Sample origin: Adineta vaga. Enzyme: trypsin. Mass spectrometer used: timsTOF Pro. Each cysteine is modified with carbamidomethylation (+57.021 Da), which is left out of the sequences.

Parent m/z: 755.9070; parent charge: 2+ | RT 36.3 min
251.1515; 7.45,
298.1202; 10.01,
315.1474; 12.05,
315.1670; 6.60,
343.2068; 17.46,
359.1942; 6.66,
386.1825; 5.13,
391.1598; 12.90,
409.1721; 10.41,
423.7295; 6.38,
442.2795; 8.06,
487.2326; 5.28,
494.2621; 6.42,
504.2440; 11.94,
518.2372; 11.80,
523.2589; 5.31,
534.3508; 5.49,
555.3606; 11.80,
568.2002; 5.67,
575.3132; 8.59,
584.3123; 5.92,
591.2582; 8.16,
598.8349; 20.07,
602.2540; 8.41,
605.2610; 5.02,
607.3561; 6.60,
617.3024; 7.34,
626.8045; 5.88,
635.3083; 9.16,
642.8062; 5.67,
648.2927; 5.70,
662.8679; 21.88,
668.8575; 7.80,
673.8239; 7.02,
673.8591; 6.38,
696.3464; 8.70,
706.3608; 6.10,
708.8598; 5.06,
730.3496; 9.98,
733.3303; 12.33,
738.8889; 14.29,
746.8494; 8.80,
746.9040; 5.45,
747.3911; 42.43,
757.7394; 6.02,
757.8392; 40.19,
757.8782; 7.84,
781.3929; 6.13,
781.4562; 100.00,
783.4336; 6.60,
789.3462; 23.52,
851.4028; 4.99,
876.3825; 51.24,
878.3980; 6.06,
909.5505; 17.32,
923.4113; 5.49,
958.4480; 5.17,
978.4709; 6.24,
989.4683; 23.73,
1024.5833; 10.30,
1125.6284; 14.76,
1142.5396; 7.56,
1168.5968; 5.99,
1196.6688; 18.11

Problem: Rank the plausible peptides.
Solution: WQATDKPELVPAR
Estimated confidence: near certain

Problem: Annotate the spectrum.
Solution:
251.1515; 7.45 [?],
298.1202; 10.01 [b2-NH3],
315.1474; 12.05 [b2],
315.1670; 6.60 [?],
343.2068; 17.46 [y3],
359.1942; 6.66 [?],
386.1825; 5.13 [b3],
391.1598; 12.90 [?],
409.1721; 10.41 [?],
423.7295; 6.38 [?],
442.2795; 8.06 [y4],
487.2326; 5.28 [b4],
494.2621; 6.42 [?],
504.2440; 11.94 [?],
518.2372; 11.80 [?],
523.2589; 5.31 [?],
534.3508; 5.49 [?],
555.3606; 11.80 [y5],
568.2002; 5.67 [?],
575.3132; 8.59 [?],
584.3123; 5.92 [?],
591.2582; 8.16 [?],
598.8349; 20.07 [y11++],
602.2540; 8.41 [b5],
605.2610; 5.02 [?],
607.3561; 6.60 [?],
617.3024; 7.34 [?],
626.8045; 5.88 [?],
635.3083; 9.16 [?],
642.8062; 5.67 [?],
648.2927; 5.70 [?],
662.8679; 21.88 [y12++],
668.8575; 7.80 [b12++],
673.8239; 7.02 [?],
673.8591; 6.38 [?],
696.3464; 8.70 [?],
706.3608; 6.10 [?],
708.8598; 5.06 [?],
730.3496; 9.98 [b6],
733.3303; 12.33 [?],
738.8889; 14.29 [?],
746.8494; 8.80 [?],
746.9040; 5.45 [p-H2O++],
747.3911; 42.43 [p-NH3++],
757.7394; 6.02 [?],
757.8392; 40.19 [?],
757.8782; 7.84 [?],
781.3929; 6.13 [?],
781.4562; 100.00 [y7],
783.4336; 6.60 [?],
789.3462; 23.52 [?],
851.4028; 4.99 [?],
876.3825; 51.24 [?],
878.3980; 6.06 [?],
909.5505; 17.32 [y8],
923.4113; 5.49 [?],
958.4480; 5.17 [?],
978.4709; 6.24 [?],
989.4683; 23.73 [?],
1024.5833; 10.30 [y9],
1125.6284; 14.76 [y10],
1142.5396; 7.56 [?],
1168.5968; 5.99 [b10],
1196.6688; 18.11 [y11]

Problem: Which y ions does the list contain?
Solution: y3, y4, y5, y7, y8, y9, y10, y11 and y12.

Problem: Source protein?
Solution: Chromo domain-containing protein (EDS130_LOCUS2551, A0A816FCJ5, Adineta ricciae), residues 143 to 155 (other genes whose proteins hold it: 1).